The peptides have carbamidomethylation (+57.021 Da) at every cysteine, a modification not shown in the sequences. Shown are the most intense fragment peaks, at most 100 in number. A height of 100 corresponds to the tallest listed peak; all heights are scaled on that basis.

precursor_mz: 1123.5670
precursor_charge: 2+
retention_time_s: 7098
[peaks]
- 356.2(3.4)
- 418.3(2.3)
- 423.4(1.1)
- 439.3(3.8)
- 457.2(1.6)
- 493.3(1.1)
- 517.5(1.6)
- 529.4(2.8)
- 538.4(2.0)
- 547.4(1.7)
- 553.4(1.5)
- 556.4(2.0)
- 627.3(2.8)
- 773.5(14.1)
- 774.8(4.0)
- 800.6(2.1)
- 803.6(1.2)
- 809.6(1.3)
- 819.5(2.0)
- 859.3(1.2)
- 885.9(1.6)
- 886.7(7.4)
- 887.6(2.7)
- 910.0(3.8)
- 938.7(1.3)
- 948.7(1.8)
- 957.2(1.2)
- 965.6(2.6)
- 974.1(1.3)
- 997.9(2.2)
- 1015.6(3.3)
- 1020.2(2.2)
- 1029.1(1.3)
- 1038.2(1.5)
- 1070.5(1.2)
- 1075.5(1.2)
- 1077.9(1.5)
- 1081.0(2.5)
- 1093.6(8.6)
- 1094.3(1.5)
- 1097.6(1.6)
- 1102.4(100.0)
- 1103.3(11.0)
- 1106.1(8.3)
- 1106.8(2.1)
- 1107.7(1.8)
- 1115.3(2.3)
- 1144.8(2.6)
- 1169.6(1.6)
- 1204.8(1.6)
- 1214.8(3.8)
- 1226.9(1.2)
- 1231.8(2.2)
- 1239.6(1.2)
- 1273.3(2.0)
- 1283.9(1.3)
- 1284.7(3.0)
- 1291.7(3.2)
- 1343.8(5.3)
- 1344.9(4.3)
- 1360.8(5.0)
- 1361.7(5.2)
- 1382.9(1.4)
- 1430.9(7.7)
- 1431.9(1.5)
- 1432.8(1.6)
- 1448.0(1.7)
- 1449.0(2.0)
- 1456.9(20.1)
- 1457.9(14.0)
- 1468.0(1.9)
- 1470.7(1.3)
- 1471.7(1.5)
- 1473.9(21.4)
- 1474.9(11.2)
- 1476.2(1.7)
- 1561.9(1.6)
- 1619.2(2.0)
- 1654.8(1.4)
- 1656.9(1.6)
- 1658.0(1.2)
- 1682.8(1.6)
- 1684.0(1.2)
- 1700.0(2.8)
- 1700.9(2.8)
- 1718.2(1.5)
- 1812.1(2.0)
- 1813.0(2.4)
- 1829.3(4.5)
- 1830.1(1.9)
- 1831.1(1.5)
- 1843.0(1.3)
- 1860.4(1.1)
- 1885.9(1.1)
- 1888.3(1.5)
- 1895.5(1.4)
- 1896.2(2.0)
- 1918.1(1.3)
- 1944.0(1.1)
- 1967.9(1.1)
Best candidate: (carb)-GAGAETVGLRFEELPEETVAK 85%; or other 15%
Mods: carbamylation on the N-terminus; Molecular formula: C97H156N26O35; Monoisotopic mass: 2245.1226 Da; Precursor error: -1.4 ppm; Explained intensity: 36%; Cleavages seen: 6 of 20; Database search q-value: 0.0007; Precursor neutral mass: 2245.119 Da; Residues whose order the peaks leave open: G1-R10, P15-E17, T18-K21
Peak labels: y4+ = 418.3; y7+ = 773.5; y8+ = 886.7; y9+ = 1015.6; y10+ = 1144.8; y11+ = 1291.7; b12+ = 1231.8; b13+ = 1360.8; b14+ = 1473.9; y5-H2O+ = 529.4; y12-NH3+ = 1430.9; y14-H2O++ = 800.6; b12-NH3+ = 1214.8; b13-NH3+ = 1343.8; b14-NH3+ = 1456.9; b17-NH3+ = 1812.1; y8+ iso1 = 887.6; b13-NH3+ iso1 = 1344.9; b13+ iso1 = 1361.7; y12-NH3+ iso1 = 1431.9; b14-NH3+ iso1 = 1457.9; b14+ iso1 = 1474.9; b17-NH3+ iso1 = 1813.0

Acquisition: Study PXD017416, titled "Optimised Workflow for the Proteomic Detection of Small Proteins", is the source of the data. Sample: Bacillus subtilis subsp. subtilis str. 168. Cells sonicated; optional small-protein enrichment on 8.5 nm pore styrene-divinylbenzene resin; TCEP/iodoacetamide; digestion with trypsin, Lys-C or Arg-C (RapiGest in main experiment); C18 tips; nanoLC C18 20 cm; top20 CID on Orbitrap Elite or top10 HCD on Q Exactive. The sample: strain: 168 trp+; material: cells; extract: Lys-C digest; method: LTQ Orbitrap Elite, CID. For digestion, trypsin was used. The fragmentation method was CID. Expect fragment mass errors of up to 0.5 m/z.